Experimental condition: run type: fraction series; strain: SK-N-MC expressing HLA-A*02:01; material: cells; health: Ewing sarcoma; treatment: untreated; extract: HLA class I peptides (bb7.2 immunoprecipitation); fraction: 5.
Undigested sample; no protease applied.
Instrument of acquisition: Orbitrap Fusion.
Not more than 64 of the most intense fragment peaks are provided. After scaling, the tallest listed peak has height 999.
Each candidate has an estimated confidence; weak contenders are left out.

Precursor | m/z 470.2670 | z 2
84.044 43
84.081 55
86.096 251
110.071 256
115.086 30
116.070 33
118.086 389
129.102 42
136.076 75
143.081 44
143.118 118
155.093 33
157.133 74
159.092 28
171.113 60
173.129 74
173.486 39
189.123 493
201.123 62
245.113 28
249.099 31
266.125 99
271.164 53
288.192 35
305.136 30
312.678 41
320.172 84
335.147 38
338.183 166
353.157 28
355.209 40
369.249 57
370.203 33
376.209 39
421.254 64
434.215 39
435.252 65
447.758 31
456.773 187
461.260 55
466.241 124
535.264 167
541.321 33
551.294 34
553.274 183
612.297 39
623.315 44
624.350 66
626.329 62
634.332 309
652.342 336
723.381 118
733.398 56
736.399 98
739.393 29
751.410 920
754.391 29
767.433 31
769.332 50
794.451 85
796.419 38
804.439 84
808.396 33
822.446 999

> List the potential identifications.
SIHQSVVAV
ID confidence: almost certain, 99%
Could also be: none in contention

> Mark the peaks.
84.044  imm(Q-NH3)
86.096  imm(L/I)
110.071  imm(H)
118.086  y1
171.113  y2-H2O
173.129  a2
189.123  y2
201.123  b2
266.125  int. HQ
288.192  y3
320.172  b3-H2O
335.147  int. HQS-H2O
338.183  b3
353.157  int. HQS
369.249  y4-H2O
376.209  b7++
461.260  prec-H2O++
466.241  b4
535.264  b5-H2O
553.274  b5
624.350  a6
634.332  b6-H2O
652.342  b6
733.398  b7-H2O
751.410  b7
794.451  a8
804.439  b8-H2O
822.446  b8